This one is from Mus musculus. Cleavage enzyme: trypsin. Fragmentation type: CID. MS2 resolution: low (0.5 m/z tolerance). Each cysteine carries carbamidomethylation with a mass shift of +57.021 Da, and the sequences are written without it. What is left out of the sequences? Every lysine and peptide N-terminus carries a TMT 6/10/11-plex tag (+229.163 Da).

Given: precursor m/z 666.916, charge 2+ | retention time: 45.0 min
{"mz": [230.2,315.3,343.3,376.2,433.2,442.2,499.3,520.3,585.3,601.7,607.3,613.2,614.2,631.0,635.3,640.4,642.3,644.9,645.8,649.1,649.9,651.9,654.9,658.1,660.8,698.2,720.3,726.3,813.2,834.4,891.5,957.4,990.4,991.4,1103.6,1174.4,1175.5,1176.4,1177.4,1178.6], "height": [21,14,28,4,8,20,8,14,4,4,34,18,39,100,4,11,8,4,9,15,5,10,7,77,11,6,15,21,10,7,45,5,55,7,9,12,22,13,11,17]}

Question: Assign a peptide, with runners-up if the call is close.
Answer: IVGNLSSGK
Posterior probability: 0.99
Competing matches: none

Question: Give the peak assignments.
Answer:
315.3  a(1)
343.3  b(1)
376.2  y(1)
433.2  y(2)
442.2  b(2)
499.3  b(3)
520.3  y(3)
585.3  a(4)
607.3  y(4)
613.2  b(4)
658.1  precursor-H2O^2
720.3  y(5)
726.3  b(5)
813.2  b(6)
834.4  y(6)
891.5  y(7)
957.4  b(8)
990.4  y(8)
991.4  y(8) isotope

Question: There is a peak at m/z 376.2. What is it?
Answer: Assignment for m/z 376.2: y(1), i.e. the last residue (K), charge 1+.

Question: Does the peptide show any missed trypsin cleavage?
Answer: Zero missed sites.

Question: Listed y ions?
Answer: y1, y2, y3, y4, y5, y6, y7 and y8.